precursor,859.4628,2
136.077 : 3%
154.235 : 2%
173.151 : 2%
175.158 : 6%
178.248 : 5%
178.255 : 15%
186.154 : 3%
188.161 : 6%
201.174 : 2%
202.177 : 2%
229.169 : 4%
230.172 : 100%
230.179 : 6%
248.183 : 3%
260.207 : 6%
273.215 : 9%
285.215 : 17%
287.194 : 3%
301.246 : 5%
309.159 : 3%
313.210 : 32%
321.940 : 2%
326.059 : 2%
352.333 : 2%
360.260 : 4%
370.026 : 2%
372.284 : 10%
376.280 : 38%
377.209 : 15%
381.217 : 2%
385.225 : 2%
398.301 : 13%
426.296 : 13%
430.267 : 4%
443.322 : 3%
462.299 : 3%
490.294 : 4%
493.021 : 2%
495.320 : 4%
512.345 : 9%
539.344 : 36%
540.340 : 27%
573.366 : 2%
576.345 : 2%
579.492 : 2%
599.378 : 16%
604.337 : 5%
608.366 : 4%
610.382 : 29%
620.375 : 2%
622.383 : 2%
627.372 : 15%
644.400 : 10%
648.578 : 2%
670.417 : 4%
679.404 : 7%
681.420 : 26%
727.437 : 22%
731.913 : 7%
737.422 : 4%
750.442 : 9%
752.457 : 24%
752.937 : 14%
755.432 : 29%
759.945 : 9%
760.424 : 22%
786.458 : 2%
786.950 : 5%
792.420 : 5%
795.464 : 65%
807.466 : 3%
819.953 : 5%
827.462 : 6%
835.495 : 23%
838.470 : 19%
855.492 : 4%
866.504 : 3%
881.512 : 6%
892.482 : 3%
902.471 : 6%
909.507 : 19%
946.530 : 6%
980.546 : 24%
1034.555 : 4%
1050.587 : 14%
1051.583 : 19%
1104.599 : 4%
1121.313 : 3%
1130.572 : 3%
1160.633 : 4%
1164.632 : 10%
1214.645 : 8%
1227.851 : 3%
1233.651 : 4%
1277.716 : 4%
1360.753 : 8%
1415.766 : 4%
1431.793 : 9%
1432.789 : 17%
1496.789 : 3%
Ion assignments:
ion	m/z
y1 +K(tmt)	376.280
y2 +Y	539.344
y3 +A	610.382
y4 +A	681.420
y5 +A	752.457
b1 +(tmt)-M(ox)	377.209
b2 +L	490.294
b3 +N	604.337
y6-CH4SO	835.495
y8-CH4SO	1050.587
y9-CH4SO	1164.632
y10-CH4SO	1277.716
b2-CH4SO	426.296
b3-CH4SO	540.340
b4-CH4SO	627.372
b5-CH4SO	755.432
b6-CH4SO	902.471
a2	462.299
a3	576.345
precursor-CH4SO++	827.462
imm Y	136.077
cleaved tag	230.172
Proposed peptides:
* (tmt)-M(ox)LNSQM(ox)AAAYK(tmt) (almost certain)
Molecular formula: C68[13C]8H126N16[15N]2O22S2 | Precursor error: +9.7 ppm | Bond coverage: 8 of 10 | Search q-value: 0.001 | From protein: Flagellar secretion chaperone FliS (Dhaf_4165, B8FTT1) | Protein positions: 1-11 | Taxon: Desulfitobacterium hafniense | Precursor neutral mass: 1716.911 Da

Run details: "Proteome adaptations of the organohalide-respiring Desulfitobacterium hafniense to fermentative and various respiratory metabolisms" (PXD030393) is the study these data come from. Sample source (organism): Desulfitobacterium hafniense DCB-2. The peptides come from proteins digested with trypsin. Mass spectrometer Orbitrap Fusion Lumos, fragmentation HCD.